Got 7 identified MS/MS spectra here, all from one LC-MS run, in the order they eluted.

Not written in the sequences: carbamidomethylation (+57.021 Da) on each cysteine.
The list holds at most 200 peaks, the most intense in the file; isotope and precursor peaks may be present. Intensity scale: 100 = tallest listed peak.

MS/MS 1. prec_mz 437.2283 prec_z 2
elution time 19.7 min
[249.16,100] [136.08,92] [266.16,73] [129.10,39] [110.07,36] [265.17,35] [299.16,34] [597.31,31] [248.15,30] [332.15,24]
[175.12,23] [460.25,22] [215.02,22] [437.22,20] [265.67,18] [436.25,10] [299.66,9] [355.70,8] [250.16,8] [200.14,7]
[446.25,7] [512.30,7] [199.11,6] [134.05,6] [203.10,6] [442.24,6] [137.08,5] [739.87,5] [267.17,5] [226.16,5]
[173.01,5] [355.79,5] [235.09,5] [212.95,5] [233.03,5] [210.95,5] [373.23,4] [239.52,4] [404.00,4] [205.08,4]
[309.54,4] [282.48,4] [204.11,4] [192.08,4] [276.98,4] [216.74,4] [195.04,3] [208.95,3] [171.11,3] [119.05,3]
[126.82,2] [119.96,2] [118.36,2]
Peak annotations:
134.05	y1 +N(deam)
235.09	y2 +T
332.15	y3 +P
460.25	y4 +K
597.31	y5 +H
299.16	y5++
355.70	y6++ +I
442.24	y4-H2O
249.16	a2
171.11	PT-CO internal
199.11	PT internal
226.16	KP internal
266.16	HK internal
110.07	imm. H
136.08	imm. Y
137.08	imm. Y isotope
250.16	a2 isotope
267.17	HK internal isotope
299.66	y5++ isotope
Match: YIHKPTN(deam) 0.99
Theoretical neutral mass: 872.4392 Da
Share of listed intensity explained: 61%

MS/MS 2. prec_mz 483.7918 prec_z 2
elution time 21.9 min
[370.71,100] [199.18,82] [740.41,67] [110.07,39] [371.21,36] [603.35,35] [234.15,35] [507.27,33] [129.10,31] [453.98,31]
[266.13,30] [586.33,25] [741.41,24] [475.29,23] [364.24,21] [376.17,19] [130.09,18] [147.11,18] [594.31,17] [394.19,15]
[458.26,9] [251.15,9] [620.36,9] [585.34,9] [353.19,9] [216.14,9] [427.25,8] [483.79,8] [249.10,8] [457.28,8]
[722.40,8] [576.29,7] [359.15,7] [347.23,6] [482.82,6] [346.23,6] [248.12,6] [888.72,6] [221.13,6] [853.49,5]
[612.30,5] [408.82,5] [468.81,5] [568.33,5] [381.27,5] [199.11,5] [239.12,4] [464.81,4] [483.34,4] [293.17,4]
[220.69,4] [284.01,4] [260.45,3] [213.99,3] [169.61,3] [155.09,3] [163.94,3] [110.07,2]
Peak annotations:
147.11	y1 +K
234.15	y2 +S
347.23	y3 +L
475.29	y4 +Q
603.35	y5 +Q
740.41	y6 +H
370.71	y6++
853.49	y7 +I
427.25	y7++
364.24	b3 +LIH
620.36	b5 +QQ
129.10	y1-H2O
130.09	y1-NH3
216.14	y2-H2O
457.28	y4-H2O
458.26	y4-NH3
585.34	y5-H2O
586.33	y5-NH3
293.17	y5-H2O++
722.40	y6-H2O
346.23	b3-H2O
199.18	a2
483.79	precursor++
251.15	IH internal
266.13	HQ internal
394.19	HQQ internal
507.27	IHQQ internal
110.07	imm. H
371.21	y6++ isotope
741.41	y6 isotope
Match: LIHQQLSK 0.99
Theoretical neutral mass: 965.5658 Da
Share of listed intensity explained: 79%

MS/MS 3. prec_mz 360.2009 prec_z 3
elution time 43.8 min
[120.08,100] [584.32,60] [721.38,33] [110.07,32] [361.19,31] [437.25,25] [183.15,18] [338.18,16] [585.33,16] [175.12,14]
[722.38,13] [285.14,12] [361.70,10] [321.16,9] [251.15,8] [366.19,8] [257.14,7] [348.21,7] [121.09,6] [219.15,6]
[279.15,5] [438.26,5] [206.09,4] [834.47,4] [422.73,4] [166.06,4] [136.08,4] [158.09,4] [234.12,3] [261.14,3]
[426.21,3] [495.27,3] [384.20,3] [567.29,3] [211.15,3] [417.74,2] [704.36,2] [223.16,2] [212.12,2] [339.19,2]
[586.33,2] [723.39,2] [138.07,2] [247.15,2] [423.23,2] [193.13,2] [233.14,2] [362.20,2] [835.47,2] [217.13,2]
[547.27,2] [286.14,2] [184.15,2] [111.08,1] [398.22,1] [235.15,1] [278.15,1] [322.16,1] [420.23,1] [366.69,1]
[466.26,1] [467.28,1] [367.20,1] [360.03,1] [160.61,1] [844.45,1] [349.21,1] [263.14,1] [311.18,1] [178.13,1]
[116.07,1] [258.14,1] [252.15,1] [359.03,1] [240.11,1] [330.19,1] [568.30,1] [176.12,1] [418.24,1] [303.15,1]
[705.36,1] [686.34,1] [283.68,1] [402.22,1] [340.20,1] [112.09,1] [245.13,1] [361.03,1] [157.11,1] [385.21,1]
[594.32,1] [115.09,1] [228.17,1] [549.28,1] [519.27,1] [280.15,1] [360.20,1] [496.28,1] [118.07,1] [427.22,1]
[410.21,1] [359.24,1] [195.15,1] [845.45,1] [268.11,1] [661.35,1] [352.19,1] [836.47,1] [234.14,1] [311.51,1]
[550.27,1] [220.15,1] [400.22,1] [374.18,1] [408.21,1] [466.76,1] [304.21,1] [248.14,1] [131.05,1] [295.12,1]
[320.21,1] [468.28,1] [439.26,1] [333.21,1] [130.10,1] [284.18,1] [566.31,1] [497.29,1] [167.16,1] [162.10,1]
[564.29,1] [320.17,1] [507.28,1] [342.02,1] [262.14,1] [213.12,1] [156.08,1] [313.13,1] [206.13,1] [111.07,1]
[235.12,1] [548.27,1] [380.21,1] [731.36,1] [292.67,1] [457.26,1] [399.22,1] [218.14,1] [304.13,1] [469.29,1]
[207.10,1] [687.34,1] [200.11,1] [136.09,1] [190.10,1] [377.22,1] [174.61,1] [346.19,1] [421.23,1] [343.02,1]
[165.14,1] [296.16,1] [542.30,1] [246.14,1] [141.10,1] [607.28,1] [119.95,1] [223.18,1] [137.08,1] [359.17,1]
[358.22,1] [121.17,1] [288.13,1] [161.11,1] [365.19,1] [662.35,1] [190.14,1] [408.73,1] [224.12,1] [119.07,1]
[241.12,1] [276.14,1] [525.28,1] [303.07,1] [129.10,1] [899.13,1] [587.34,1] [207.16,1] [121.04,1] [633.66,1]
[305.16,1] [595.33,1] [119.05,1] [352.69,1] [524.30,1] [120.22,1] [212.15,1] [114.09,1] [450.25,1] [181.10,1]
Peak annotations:
175.12	y1 +R
338.18	y2 +Y
437.25	y3 +V
584.32	y4 +F
292.67	y4++
721.38	y5 +H
834.47	y6 +I
417.74	y6++
466.26	y7++ +P
311.18	y7+++
245.13	b2 +FP
358.22	b3 +I
495.27	b4 +H
157.11	y1-H2O
158.09	y1-NH3
320.17	y2-H2O
321.16	y2-NH3
420.23	y3-NH3
566.31	y4-H2O
567.29	y4-NH3
704.36	y5-NH3
340.20	b3-H2O
217.13	a2
467.28	a4
360.20	precursor+++
183.15	PI-CO internal
211.15	PI internal
219.15	FV-CO internal
223.16	IH-CO internal
235.15	VY-CO internal
247.15	FV internal
251.15	IH internal
257.14	HF-CO internal
263.14	VY internal
285.14	HF internal
348.21	PIH internal
384.20	HFV internal
398.22	IHF internal
410.21	FVY internal
497.29	IHFV internal
547.27	HFVY internal
110.07	imm. H
112.09	imm. R-NH3
120.08	imm. F
136.08	imm. Y
111.08	imm. H isotope
121.09	imm. F isotope
137.08	imm. Y isotope
176.12	y1 isotope
184.15	PI-CO internal isotope
212.15	PI internal isotope
218.14	a2 isotope
220.15	FV-CO internal isotope
246.14	b2 isotope
252.15	IH internal isotope
258.14	HF-CO internal isotope
286.14	HF internal isotope
311.51	y7+++ isotope
322.16	y2-NH3 isotope
339.19	y2 isotope
349.21	PIH internal isotope
385.21	HFV internal isotope
399.22	IHF internal isotope
418.24	y6++ isotope
421.23	y3-NH3 isotope
438.26	y3 isotope
439.26	y3 2nd isotope
466.76	y7++ isotope
468.28	a4 isotope
496.28	b4 isotope
548.27	HFVY internal isotope
568.30	y4-NH3 isotope
585.33	y4 isotope
586.33	y4 2nd isotope
705.36	y5-NH3 isotope
722.38	y5 isotope
723.39	y5 2nd isotope
835.47	y6 isotope
836.47	y6 2nd isotope
Match: FPIHFVYR 0.99
Theoretical neutral mass: 1077.5760 Da
Share of listed intensity explained: 78%

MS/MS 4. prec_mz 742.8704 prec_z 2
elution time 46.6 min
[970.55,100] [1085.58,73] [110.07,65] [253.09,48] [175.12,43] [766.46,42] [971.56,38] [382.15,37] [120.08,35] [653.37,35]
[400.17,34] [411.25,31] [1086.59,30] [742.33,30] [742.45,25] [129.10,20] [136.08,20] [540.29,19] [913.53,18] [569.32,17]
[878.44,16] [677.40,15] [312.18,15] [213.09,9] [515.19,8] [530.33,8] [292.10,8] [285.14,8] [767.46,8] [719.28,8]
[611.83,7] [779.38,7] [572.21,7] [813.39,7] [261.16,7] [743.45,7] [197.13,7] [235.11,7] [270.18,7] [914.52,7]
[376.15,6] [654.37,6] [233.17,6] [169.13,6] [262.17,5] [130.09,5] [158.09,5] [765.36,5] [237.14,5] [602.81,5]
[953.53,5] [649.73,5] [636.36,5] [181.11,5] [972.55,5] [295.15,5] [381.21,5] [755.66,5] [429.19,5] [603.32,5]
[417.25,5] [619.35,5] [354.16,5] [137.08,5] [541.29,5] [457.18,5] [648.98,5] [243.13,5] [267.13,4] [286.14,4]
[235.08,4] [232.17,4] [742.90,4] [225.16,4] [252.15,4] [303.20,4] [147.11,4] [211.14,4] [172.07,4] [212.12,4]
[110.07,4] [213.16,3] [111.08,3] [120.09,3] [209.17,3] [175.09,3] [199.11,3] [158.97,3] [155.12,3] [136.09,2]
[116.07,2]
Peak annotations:
175.12	y1 +R
312.18	y2 +H
411.25	y3 +V
540.29	y4 +E
653.37	y5 +L
766.46	y6 +L
913.53	y7 +F
970.55	y8 +G
1085.58	y9 +D
611.83	y10++ +H
400.17	b3 +DFH
515.19	b4 +D
572.21	b5 +G
719.28	b6 +F
158.09	y1-NH3
295.15	y2-NH3
636.36	y5-NH3
953.53	y8-NH3
382.15	b3-H2O
235.11	a2
233.17	FL-CO internal
237.14	VH internal
243.13	LE internal
253.09	HD internal
261.16	FL internal
285.14	FH internal
457.18	FHDG internal
110.07	imm. H
120.08	imm. F
111.08	imm. H isotope
654.37	y5 isotope
767.46	y6 isotope
971.56	y8 isotope
Match: DFHDGFLLEVHR 0.99
Theoretical neutral mass: 1483.7208 Da
Share of listed intensity explained: 64%

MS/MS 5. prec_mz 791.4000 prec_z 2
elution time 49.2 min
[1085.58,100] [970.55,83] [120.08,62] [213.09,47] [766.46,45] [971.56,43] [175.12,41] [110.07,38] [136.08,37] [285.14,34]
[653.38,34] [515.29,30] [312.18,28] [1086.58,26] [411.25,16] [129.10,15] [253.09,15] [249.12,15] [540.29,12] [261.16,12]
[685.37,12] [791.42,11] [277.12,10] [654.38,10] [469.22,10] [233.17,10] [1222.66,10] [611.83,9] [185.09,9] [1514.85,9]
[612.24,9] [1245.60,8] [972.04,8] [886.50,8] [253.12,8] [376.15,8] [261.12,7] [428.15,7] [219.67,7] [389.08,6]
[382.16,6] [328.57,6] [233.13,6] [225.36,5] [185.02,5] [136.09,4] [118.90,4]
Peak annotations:
175.12	y1 +R
312.18	y2 +H
411.25	y3 +V
540.29	y4 +E
653.38	y5 +L
766.46	y6 +L
970.55	y8 +GF
1085.58	y9 +D
1222.66	y10 +H
611.83	y10++
685.37	y11++ +F
213.09	b2 +PD
612.24	b5 +FHD
185.09	a2
233.17	FL-CO internal
253.09	HD internal
261.16	FL internal
285.14	FH internal
110.07	imm. H
120.08	imm. F
654.38	y5 isotope
971.56	y8 isotope
1086.58	y9 isotope
Match: PDFHDGFLLEVHR 0.99
Theoretical neutral mass: 1580.7736 Da
Share of listed intensity explained: 74%

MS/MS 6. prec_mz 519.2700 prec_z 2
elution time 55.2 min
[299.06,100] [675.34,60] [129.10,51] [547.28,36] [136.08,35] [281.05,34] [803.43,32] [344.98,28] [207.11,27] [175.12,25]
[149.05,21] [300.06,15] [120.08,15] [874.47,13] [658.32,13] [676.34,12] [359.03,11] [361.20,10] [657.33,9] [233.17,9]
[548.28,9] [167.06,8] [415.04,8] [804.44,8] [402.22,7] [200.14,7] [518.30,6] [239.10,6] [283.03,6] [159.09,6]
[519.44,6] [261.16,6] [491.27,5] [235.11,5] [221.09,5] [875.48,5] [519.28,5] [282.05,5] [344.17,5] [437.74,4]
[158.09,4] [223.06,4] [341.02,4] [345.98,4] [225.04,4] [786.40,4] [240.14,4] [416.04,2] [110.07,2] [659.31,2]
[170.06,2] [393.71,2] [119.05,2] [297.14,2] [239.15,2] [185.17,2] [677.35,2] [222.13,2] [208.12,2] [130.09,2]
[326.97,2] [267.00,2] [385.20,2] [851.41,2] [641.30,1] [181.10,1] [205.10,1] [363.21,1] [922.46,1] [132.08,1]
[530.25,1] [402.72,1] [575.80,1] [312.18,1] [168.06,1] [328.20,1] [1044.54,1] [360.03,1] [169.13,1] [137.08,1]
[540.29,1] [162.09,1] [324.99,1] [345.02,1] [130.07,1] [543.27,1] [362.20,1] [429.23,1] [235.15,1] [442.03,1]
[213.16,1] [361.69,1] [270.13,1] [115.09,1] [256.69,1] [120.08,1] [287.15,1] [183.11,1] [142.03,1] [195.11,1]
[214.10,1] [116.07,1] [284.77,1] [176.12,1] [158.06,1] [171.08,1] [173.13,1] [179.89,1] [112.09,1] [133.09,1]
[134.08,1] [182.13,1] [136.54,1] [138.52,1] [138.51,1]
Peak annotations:
175.12	y1 +R
361.20	y2 +W
547.28	y3 +W
675.34	y4 +Q
803.43	y5 +K
402.22	y5++
874.47	y6 +A
437.74	y6++
235.11	b2 +YA
363.21	b3 +K
491.27	b4 +Q
158.09	y1-NH3
344.17	y2-NH3
530.25	y3-NH3
657.33	y4-H2O
658.32	y4-NH3
786.40	y5-NH3
393.71	y5-NH3++
429.23	y6-NH3++
207.11	a2
200.14	AK internal
328.20	AKQ internal
112.09	imm. R-NH3
136.08	imm. Y
159.09	imm. W
137.08	imm. Y isotope
176.12	y1 isotope
208.12	a2 isotope
362.20	y2 isotope
402.72	y5++ isotope
548.28	y3 isotope
676.34	y4 isotope
677.35	y4 2nd isotope
804.44	y5 isotope
875.48	y6 isotope
Match: YAKQWWR 0.99
Theoretical neutral mass: 1036.5243 Da
Share of listed intensity explained: 45%

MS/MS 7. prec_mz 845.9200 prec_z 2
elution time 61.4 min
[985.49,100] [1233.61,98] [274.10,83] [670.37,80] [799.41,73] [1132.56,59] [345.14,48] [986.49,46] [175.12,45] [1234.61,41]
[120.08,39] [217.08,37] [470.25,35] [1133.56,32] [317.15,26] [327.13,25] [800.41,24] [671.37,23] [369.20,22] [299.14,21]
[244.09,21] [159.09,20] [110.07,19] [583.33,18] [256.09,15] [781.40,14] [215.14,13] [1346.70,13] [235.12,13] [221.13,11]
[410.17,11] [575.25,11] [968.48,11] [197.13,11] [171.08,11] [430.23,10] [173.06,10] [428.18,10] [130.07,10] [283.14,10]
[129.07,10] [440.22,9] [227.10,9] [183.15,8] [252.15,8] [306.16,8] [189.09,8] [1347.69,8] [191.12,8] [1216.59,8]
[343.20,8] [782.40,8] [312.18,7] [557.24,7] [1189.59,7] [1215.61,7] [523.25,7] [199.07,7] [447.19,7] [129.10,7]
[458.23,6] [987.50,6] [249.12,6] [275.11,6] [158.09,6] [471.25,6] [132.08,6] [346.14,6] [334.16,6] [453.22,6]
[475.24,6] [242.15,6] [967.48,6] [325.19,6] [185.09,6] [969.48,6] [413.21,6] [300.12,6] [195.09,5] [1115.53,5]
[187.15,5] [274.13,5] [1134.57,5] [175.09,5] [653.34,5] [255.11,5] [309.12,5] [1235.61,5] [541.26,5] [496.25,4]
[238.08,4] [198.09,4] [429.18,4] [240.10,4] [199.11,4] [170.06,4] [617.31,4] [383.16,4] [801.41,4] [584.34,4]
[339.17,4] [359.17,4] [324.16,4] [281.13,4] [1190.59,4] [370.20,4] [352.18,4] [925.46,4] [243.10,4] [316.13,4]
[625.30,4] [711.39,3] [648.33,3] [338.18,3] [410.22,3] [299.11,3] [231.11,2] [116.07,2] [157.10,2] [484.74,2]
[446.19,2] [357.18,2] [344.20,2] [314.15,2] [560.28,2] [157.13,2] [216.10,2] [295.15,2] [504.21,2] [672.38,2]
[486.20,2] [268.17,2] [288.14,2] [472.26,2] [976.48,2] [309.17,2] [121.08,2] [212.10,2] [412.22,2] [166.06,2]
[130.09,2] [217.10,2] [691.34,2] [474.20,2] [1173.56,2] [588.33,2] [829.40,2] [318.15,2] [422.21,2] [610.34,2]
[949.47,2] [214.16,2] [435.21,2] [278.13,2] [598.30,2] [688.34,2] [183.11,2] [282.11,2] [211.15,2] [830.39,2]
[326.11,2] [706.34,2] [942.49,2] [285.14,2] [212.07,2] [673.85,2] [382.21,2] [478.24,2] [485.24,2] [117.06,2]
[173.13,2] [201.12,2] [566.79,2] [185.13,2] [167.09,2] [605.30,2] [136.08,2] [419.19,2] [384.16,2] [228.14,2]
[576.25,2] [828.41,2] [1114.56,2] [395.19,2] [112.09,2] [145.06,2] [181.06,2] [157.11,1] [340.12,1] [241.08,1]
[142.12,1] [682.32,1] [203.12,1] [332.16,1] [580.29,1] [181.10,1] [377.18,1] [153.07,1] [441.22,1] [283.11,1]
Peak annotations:
175.12	y1 +R
312.18	y2 +H
369.20	y3 +G
470.25	y4 +T
583.33	y5 +L
670.37	y6 +S
799.41	y7 +E
985.49	y8 +W
1132.56	y9 +F
566.79	y9++
1233.61	y10 +T
617.31	y10++
1346.70	y11 +I
673.85	y11++
217.08	b2 +TD
274.10	b3 +G
345.14	b4 +A
458.23	b5 +I
706.34	b7 +TF
157.11	y1-H2O
158.09	y1-NH3
295.15	y2-NH3
352.18	y3-NH3
453.22	y4-NH3
653.34	y6-NH3
781.40	y7-H2O
967.48	y8-H2O
484.74	y8-NH3++
1114.56	y9-H2O
1115.53	y9-NH3
1215.61	y10-H2O
1216.59	y10-NH3
199.07	b2-H2O
256.09	b3-H2O
327.13	b4-H2O
440.22	b5-H2O
541.26	b6-H2O
688.34	b7-H2O
189.09	a2
317.15	a4
430.23	a5
129.07	GA internal
145.06	DG-CO internal
157.13	AI-CO internal
167.09	GH-CO internal
173.06	DG internal
173.13	SL-CO internal
183.11	SL-H2O internal
185.13	AI internal
187.15	IT-CO internal
195.09	GH internal
197.13	IT-H2O internal
201.12	SL internal
215.14	IT internal
221.13	TF-CO internal
231.11	TF-H2O internal
242.15	GAI internal
244.09	DGA internal
249.12	TF internal
288.14	WE-CO internal
306.16	FW-CO internal
316.13	WE internal
334.16	FW internal
343.20	GAIT internal
357.18	DGAI internal
435.21	TFW internal
110.07	imm. H
112.09	imm. R-NH3
120.08	imm. F
159.09	imm. W
121.08	imm. F isotope
275.11	b3 isotope
318.15	a4 isotope
344.20	GAIT internal isotope
346.14	b4 isotope
370.20	y3 isotope
441.22	b5-H2O isotope
471.25	y4 isotope
472.26	y4 2nd isotope
485.24	y8-NH3++ isotope
584.34	y5 isotope
671.37	y6 isotope
672.38	y6 2nd isotope
800.41	y7 isotope
801.41	y7 2nd isotope
986.49	y8 isotope
987.50	y8 2nd isotope
1133.56	y9 isotope
1134.57	y9 2nd isotope
1234.61	y10 isotope
1235.61	y10 2nd isotope
Match: TDGAITFWESLTGHR 0.99
Theoretical neutral mass: 1689.8111 Da
Share of listed intensity explained: 76%

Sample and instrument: Organism(s): Homo sapiens. Which fragmentation method? HCD.